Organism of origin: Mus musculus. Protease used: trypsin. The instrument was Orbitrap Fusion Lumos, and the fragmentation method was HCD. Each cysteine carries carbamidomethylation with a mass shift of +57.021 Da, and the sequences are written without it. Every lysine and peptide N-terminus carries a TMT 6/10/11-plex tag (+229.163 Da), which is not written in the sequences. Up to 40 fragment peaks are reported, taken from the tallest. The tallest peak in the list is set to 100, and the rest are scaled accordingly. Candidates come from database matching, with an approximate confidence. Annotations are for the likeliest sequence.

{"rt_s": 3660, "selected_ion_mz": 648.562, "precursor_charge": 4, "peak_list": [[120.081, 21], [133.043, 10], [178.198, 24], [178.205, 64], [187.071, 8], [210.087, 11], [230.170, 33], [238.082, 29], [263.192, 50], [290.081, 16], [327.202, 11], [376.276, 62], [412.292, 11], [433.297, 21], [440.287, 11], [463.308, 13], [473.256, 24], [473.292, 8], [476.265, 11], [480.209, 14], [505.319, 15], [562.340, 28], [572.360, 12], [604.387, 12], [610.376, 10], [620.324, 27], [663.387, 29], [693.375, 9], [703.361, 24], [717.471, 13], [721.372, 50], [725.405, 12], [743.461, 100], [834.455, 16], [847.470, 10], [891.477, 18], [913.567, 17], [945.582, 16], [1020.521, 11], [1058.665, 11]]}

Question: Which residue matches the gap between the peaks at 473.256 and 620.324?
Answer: The two peaks differ by 147.068; this matches phenylalanine (F), residue mass 147.068.

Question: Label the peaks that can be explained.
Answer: 376.276 (y1 +K), 505.319 (y2 +E), 562.340 (y3 +G), 663.387 (y4 +T), 473.256 (b2 +NE), 620.324 (b3 +F), 721.372 (b4 +T), 834.455 (b5 +L), 891.477 (b6 +G), 1020.521 (b7 +E), 847.470 (y6-CH4SO), 703.361 (b4-H2O), 693.375 (a4), 120.081 (imm F), 133.043 (imm C(cam)), 230.170 (tag ion)

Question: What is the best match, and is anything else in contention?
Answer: NEFTLGEECELETM(ox)TGEK, probability 0.99

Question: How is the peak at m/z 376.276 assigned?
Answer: m/z 376.276: y1, the last residue (K), charge 1+.

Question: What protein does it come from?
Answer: Fatty acid-binding protein, liver (Fabp1, P12710), residues 61 to 78.